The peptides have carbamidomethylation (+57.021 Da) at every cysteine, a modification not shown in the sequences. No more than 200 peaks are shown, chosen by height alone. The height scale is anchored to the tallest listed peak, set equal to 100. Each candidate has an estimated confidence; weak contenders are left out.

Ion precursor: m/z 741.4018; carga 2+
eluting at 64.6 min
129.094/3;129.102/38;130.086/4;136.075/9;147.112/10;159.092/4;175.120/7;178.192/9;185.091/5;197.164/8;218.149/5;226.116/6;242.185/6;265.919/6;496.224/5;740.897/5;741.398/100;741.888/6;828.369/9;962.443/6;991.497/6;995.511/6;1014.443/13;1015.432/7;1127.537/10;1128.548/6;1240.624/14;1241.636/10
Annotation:
129.102  y1-H2O+
130.086  y1-NH3+
136.075  imm(Y)
147.112  y1+
159.092  imm(W)
242.185  b2+
741.398  precursor++
828.369  y7+
1014.443  y8+
1127.537  y9+
1128.548  y9+ M+1
1240.624  y10+
1241.636  y10+ M+1
Best hit: KLIIWDSYTTNK
Estimated probability: 90%
Other possibilities: n/a
Mods: none | Calculated mass: 1480.7926 Da | Precursor mass error: -2.4 ppm | Matched intensity: 72% | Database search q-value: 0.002 | Specificity: one end was not made by the enzyme

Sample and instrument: The sample under study is from Homo sapiens. Conditions of this sample: material: retinal pigment epithelium, organelle-enriched fraction; clinical group: early AMD (Minnesota Grading System stage 2). The peptides result from digestion with trypsin. Tandem mass spectra were obtained on Orbitrap Fusion Lumos.